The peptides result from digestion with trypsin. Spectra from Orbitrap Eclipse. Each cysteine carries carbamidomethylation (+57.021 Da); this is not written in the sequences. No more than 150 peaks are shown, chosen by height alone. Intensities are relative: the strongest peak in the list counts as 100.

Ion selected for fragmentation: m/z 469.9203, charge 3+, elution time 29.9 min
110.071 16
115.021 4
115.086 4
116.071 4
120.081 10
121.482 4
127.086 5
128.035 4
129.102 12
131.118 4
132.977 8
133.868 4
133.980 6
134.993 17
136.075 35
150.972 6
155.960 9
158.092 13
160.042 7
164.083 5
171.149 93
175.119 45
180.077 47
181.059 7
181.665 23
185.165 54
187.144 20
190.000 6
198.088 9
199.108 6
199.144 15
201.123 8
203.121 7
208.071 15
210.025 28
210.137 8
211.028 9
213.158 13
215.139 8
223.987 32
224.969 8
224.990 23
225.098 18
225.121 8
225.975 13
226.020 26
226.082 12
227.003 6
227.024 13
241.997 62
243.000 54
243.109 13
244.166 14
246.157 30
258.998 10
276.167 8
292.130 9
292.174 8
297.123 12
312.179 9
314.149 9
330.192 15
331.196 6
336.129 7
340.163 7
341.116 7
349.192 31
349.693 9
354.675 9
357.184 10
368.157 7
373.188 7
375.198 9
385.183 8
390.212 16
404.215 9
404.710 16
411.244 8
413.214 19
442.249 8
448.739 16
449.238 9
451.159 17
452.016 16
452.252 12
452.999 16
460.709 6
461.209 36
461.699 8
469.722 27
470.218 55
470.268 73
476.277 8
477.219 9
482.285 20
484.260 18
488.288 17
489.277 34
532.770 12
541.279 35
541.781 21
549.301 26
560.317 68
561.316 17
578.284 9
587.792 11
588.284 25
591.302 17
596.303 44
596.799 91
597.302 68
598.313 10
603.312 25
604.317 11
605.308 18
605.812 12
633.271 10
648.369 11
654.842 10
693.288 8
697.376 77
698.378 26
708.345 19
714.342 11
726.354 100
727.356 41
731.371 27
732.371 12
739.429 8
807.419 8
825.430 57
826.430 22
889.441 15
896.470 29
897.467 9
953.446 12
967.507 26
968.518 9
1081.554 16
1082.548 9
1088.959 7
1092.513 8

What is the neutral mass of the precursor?
Mass (neutral) 1406.739 Da, computed as (m/z − 1.00728) × 3.

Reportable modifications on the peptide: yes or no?
No modifications to list.

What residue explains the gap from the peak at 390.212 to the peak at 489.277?
The separation is 99.065, consistent with valine (V) at residue mass 99.068.

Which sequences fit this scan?
VVQNAAQHAVNTR
Match probability: 99%

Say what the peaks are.
110.071: imm. H, 158.092: y(1)-NH3, 171.149: a(2), 175.119: y(1), 199.144: b(2), 243.109: int(QN), 276.167: y(2), 314.149: int(QNA), 349.192: y(6) 2+, 349.693: y(6) 2+ iso1, 373.188: y(3)-NH3, 385.183: int(QNAA), 390.212: y(3), 404.215: y(7)-H2O 2+, 404.710: y(7)-NH3 2+, 413.214: int(VQNA), 448.739: y(8) 2+, 449.238: y(8) 2+ iso1, 484.260: y(9) 2+, 489.277: y(4), 532.770: y(10)-NH3 2+, 541.279: y(10) 2+, 541.781: y(10) 2+ iso1, 560.317: y(5), 561.316: y(5) iso1, 596.303: y(11)-H2O 2+, 596.799: y(11)-NH3 2+, 597.302: y(11)-NH3 2+ iso1, 605.308: y(11) 2+, 605.812: y(11) 2+ iso1, 654.842: y(12) 2+, 697.376: y(6), 698.378: y(6) iso1, 807.419: y(7)-H2O, 825.430: y(7), 826.430: y(7) iso1, 896.470: y(8), 897.467: y(8) iso1, 967.507: y(9), 968.518: y(9) iso1, 1081.554: y(10), 1082.548: y(10) iso1

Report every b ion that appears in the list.
b2.

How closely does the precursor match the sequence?
Calc. m/z 469.9199, error +0.9 ppm.

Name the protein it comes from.
Possible penicillin-binding lipoprotein (Rv2864c, O33346), residues 309 to 321.

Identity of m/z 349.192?
The signal at m/z 349.192 is annotated y(6) 2+: the last 6 residues (HAVNTR), charge 2+.